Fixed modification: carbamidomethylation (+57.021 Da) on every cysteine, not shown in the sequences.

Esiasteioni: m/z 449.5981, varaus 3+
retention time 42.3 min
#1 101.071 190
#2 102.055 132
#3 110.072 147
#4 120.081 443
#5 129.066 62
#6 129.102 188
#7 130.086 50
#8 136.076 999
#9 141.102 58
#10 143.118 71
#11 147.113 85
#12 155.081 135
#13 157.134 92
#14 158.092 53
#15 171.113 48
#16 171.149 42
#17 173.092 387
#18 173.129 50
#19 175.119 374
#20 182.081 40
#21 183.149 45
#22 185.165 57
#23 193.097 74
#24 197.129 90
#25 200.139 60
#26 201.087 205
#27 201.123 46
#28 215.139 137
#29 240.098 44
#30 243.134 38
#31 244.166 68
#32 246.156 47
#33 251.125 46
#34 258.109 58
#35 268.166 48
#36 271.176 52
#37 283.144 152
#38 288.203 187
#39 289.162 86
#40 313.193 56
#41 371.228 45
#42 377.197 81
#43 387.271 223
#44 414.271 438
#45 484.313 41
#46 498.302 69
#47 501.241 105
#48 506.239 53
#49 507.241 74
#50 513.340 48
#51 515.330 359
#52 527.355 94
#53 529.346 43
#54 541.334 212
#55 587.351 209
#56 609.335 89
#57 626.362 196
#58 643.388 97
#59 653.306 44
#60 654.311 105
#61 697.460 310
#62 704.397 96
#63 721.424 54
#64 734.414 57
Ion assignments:
  175.12 y1+
  288.20 y2+
  387.27 y3+
  515.33 y4+
  643.39 y5+
  371.23 b3+
  484.31 b4+
  541.33 b5+
  704.40 b6+
  158.09 y1-NH3+
  271.18 y2-NH3+
  498.30 y4-NH3+
  626.36 y5-NH3+
  513.34 a5+
  101.07 Imm-Q
  102.06 Imm-E
  136.08 Imm-Y
Candidate: KIELGYQQVLR (almost certain, 99%)
Modifications: none
Chemical formula: C61H103N17O17
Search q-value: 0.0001
Observed mass: 1345.772 Da

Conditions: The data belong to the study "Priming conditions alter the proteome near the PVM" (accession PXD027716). The sample was prepared from Mus musculus. Recorded for this sample: strain: T. gondii ME49 expressing GFP and luciferase; material: bone marrow-derived dendritic cells; treatment: Toxoplasma gondii infection; time: 2 h post-infection. The digesting enzyme was trypsin. These are HCD spectra acquired on Q Exactive HF.